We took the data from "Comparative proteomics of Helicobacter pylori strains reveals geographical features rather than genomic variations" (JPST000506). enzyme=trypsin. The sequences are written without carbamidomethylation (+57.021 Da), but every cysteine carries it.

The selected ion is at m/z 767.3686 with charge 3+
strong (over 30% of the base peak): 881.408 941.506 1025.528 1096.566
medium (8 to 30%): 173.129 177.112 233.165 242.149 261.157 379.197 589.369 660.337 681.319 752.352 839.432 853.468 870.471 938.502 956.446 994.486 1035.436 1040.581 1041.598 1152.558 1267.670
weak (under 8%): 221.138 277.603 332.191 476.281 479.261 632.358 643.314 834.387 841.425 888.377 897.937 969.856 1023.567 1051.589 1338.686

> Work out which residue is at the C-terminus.
The residue is lysine (K).

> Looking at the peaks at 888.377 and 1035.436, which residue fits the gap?
The residue matching the gap of 147.059 is phenylalanine (F), residue mass 147.068.

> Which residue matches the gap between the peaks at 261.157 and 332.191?
Peak-to-peak difference 71.034; matches alanine (A), residue mass 71.037.

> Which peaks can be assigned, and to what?
261.16 y2, 332.19 y3, 479.26 y4, 681.32 y6, 752.35 y7, 881.41 y8, 994.49 y9, 1152.56 y11, 242.15 b2, 888.38 b7, 1035.44 b8

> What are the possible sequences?
LQTDWEDFLGTLEASDFANK, highly likely

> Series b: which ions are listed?
b2, b7 and b8.

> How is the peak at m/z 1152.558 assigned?
The ion at m/z 1152.558 is y11, corresponding to the last 11 residues (GTLEASDFANK), charge 1+.

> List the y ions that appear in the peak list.
y2, y3, y4, y6, y7, y8, y9 and y11.